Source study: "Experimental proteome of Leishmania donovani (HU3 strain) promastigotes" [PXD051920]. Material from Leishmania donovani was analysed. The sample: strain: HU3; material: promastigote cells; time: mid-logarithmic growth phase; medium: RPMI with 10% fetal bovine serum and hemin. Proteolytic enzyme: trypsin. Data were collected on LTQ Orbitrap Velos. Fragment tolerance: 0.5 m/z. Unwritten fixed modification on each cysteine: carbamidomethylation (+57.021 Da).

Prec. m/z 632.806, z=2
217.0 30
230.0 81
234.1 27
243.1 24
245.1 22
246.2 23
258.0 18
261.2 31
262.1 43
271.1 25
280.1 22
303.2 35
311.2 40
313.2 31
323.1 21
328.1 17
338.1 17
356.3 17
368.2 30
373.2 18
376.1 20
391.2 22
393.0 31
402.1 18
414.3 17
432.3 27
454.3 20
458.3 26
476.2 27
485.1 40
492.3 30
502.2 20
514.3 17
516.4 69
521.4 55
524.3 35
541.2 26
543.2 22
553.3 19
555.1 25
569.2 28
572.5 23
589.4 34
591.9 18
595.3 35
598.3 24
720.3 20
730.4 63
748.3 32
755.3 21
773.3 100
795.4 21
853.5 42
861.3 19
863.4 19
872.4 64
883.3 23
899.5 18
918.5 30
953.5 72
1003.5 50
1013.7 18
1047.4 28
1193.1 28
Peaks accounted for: 234.1 (a2 or y2) | 245.1 (b2-NH3) | 261.2 (y5 2+) | 262.1 (b2) | 376.1 (b3-NH3) | 393.0 (b3) | 492.3 (b4) | 502.2 (y9 2+) | 516.4 (b9 2+) | 521.4 (y5) | 773.3 (y7) | 872.4 (y8) | 1003.5 (y9)
Candidates, best first:
* NFMVHDSVTSK 98%
Calculated monoisotopic mass: 1263.5918 Da | Matched intensity: 29% | Bond coverage: 5 of 10 | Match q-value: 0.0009 | Measured neutral mass: 1263.597 Da